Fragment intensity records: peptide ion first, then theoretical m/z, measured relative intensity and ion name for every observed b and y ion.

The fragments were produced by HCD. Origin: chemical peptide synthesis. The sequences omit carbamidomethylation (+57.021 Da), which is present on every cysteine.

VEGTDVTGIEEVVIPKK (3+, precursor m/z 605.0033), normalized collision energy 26
147.1128 2 y1
229.1183 40 b2
275.2078 1 y2
286.1397 3 b3
342.2444 1 y6 2+
372.2605 41 y3
387.1874 2 b4
471.2870 3 y8 2+
485.3446 15 y4
502.2144 5 b5
556.3397 3 y10 2+
584.4130 13 y5
601.2828 3 b6
606.8635 14 y11 2+
656.3978 7 y12 2+
683.4814 9 y6
713.9112 10 y13 2+
759.3519 8 b8
764.4351 7 y14 2+
792.9458 100 y15 2+
812.5240 12 y7
857.4671 36 y16 2+
872.4360 4 b9
941.5666 19 y8
1001.4786 4 b10
1054.6506 3 y9
1111.6721 11 y10
1130.5211 6 b11
1212.7198 11 y11
1229.5896 3 b12

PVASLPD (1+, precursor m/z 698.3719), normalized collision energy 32
197.1284 56 b2
231.0975 78 y2
268.1656 75 b3
344.1816 13 y3
355.1976 100 b4
468.2816 41 b5

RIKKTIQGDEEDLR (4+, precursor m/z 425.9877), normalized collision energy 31
175.1190 50 y1
202.1186 2 y3 2+
263.6948 1 b4 2+
270.1924 4 b2
288.2030 100 y2
314.2187 1 b5 2+
347.5452 6 b9 3+
370.7607 5 b6 2+
390.5594 1 b10 3+
398.2874 2 b3
403.2299 81 y3
434.7900 13 b7 2+
463.3007 11 b8 2+
515.6141 3 y13 3+
520.8142 56 b9 2+
526.3824 4 b4
532.2725 19 y4
585.3355 49 b10 2+
627.4301 1 b5
649.8568 6 b11 2+
661.3151 5 y5
707.3702 2 b12 2+
740.5141 3 b6

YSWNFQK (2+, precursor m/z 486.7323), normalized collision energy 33
147.1128 16 y1
251.1026 25 b2
275.1714 22 y2
361.6847 2 y5 2+
422.2398 38 y3
437.1819 1 b3
536.2827 51 y4
551.2249 2 b4
698.2933 2 b5
722.3621 75 y5
809.3940 100 y6

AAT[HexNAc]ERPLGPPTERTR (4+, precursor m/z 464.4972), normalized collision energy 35
143.0815 39 b2
175.1190 26 y1
216.6375 34 y3 2+
276.1666 10 y2
281.1588 3 y4 2+
375.2121 3 y10 3+
380.2090 10 y6 2+
427.2458 25 y11 3+
428.7354 24 y7 2+
432.2677 5 y3
457.2462 34 y8 2+
470.2600 5 y12 3+
513.7881 4 y9 2+
562.3146 100 y10 2+
595.3148 5 y14 3+
640.3651 3 y11 2+
662.3580 8 y5
704.8864 3 y12 2+
759.4108 33 y6
856.4636 3 y7

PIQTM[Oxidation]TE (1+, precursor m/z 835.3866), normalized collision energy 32
211.1441 36 b2
339.2027 100 b3
396.1435 9 y3
440.2504 46 b4
497.1912 14 y4
587.2858 16 b5
625.2498 14 y5

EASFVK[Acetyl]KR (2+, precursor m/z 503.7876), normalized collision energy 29
175.1190 23 y1
201.0870 22 b2
286.6976 11 y4 2+
288.1190 11 b3
303.2139 23 y2
360.2318 31 y5 2+
403.7478 100 y6 2+
435.1874 1 b4
439.2664 44 y7 2+
473.3195 78 y3
572.3879 81 y4
719.4563 40 y5
806.4883 75 y6
832.4564 2 b7
877.5254 6 y7

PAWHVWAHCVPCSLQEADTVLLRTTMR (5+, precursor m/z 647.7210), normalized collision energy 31
169.0972 5 b2
175.1190 14 y1
306.1594 1 y2
355.1765 2 b3
382.5081 2 b9 3+
415.5309 5 b10 3+
445.7657 6 y7 2+
492.2354 11 b4
493.2432 6 b8 2+
495.2999 2 y8 2+
545.8237 40 y9 2+
573.2585 21 b9 2+
591.3038 11 b5
603.3372 36 y10 2+
622.7927 46 b10 2+
638.8557 67 y11 2+
664.3398 6 y17 3+
671.3191 6 b11 2+
703.3770 95 y12 2+
751.3344 14 b12 2+
767.4063 100 y13 2+
794.8505 17 b13 2+
823.9484 9 y14 2+
848.4202 5 b7
851.3925 6 b14 2+
867.4644 5 y15 2+
1145.5098 6 b9
1244.5782 18 b10

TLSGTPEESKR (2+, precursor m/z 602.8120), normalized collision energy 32
175.1190 12 y1
215.1390 33 b2
302.1711 6 b3
359.1925 3 b4
373.1956 22 y6 2+
423.7194 5 y7 2+
452.2302 3 y8 2+
460.2402 3 b5
495.7462 23 y9 2+
519.2885 7 y4
552.2882 5 y10 2+
648.3311 5 y5
745.3839 87 y6
846.4316 7 y7
903.4531 23 y8
990.4850 100 y9

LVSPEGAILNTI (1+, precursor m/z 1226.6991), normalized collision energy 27
347.1925 2 y3
460.2766 2 y4
526.2871 3 b5
573.3607 6 y5
583.3086 3 b6
644.3978 2 y6
654.3457 47 b7
701.4192 6 y7
767.4298 100 b8
880.5139 67 b9
927.5146 78 y9
994.5568 30 b10
1014.5466 55 y10
1095.6045 33 b11

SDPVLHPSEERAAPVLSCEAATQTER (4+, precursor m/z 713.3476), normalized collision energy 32
175.1190 15 y1
203.0663 11 b2
267.1375 3 y4 2+
300.1190 7 b3
304.1616 7 y2
317.6614 7 y5 2+
353.1799 2 y6 2+
399.1874 15 b4
405.2092 23 y3
496.2477 3 b14 3+
512.2715 18 b5
529.2705 2 b15 3+
533.2678 28 y4
566.9651 5 b16 3+
595.9758 3 b17 3+
634.3155 79 y5
649.3304 29 b6
695.3415 18 b13 2+
705.3526 89 y6
743.8679 11 b14 2+
773.3742 3 b22 3+
776.3897 74 y7
793.4021 100 b15 2+
849.9441 57 b16 2+
883.4414 3 y24 3+
893.4601 30 b17 2+
905.4323 35 y8
962.4578 3 b9
973.4755 14 b18 2+
1037.9967 18 b19 2+
1065.4629 11 y9
1073.5153 8 b20 2+
1101.5264 4 y20 2+
1152.4950 8 y10
1247.6014 1 b11
1389.6757 3 b13